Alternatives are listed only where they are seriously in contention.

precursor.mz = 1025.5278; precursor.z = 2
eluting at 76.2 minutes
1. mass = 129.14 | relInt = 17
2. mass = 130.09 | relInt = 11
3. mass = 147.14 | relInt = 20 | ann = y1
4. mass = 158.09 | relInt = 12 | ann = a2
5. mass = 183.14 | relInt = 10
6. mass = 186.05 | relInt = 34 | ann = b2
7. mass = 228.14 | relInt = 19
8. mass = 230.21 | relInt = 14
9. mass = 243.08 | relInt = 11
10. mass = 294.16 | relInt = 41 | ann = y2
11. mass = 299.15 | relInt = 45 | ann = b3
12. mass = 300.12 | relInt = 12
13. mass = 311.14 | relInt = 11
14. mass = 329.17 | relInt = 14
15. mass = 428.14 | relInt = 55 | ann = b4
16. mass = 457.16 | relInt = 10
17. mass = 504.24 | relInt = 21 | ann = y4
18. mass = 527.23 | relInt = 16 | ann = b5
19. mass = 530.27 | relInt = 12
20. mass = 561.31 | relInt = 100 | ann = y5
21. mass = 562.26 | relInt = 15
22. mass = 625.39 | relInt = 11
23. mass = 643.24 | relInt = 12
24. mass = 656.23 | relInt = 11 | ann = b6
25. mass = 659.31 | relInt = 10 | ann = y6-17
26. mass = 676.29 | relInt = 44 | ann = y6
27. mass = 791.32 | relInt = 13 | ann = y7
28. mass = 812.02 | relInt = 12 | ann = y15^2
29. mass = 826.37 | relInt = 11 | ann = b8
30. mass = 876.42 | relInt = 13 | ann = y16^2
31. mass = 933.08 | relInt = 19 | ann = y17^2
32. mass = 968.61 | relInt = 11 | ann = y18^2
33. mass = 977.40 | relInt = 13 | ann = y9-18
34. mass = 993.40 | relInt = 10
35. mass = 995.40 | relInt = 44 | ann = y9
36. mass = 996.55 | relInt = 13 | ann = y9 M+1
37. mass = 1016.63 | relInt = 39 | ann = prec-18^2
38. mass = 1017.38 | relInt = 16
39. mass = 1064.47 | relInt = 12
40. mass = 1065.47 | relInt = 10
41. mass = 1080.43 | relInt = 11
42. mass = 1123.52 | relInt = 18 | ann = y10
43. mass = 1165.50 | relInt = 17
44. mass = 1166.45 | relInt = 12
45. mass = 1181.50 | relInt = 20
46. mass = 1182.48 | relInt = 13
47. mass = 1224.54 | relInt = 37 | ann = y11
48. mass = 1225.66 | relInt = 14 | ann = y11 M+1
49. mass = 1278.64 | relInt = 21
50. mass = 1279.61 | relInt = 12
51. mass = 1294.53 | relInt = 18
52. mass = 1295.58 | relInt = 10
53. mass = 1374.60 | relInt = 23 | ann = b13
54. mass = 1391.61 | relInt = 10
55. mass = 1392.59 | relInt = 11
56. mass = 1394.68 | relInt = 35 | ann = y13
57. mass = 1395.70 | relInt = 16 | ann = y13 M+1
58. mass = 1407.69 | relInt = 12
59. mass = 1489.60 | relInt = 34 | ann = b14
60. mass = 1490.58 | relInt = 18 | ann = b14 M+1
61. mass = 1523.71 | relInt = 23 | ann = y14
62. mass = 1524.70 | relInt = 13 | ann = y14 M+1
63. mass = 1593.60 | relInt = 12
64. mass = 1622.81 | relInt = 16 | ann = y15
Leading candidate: NALEVEGLTKGFDN(+0.98)GPLFK
Confidence: 0.99
PTMs: deamidation on N14
Chemical formula: C93H144N22O30
Theoretical neutral mass: 2049.0419 Da
Intensity explained: 68%
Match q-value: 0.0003
Observed mass: 2049.041 Da
Residues whose order the peaks leave open: G7-L8, G11-F12, P16-L17

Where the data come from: The proteins had been digested by trypsin. Tandem mass spectra were obtained on Orbitrap Fusion by means of HCD fragmentation. Expect fragment mass errors of up to 0.5 m/z.